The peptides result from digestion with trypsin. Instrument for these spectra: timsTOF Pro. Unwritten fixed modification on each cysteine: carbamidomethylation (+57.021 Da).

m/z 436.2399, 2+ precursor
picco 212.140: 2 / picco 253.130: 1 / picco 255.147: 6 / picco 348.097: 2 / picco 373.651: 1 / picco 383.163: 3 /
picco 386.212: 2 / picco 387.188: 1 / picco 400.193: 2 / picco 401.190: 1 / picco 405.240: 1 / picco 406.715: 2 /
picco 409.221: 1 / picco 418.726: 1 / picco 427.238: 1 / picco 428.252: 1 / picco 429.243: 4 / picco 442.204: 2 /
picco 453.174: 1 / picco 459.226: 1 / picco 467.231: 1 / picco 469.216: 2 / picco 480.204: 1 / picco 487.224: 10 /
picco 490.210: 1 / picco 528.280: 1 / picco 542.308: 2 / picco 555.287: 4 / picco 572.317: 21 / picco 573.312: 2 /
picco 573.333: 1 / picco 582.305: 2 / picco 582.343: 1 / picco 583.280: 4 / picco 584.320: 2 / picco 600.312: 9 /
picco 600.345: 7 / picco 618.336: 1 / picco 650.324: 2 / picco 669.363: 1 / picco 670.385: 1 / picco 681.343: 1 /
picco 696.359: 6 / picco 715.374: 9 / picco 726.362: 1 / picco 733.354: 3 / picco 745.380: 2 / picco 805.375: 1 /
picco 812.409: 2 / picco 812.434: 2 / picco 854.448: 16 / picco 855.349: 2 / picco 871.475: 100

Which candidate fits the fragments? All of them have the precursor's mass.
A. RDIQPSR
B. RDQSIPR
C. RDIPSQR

RDQSIPR (B).

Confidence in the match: 95%
Ions assigned:
600.35: y5+
715.37: y6+
400.19: b3+
487.22: b4+
600.31: b5+
255.15: y2-NH3+
582.34: y5-H2O+
383.16: b3-NH3+
469.22: b4-H2O+
582.31: b5-H2O+
583.28: b5-NH3+
459.23: a4+
572.32: a5+
427.24: precursor-H2O++
871.48: precursor+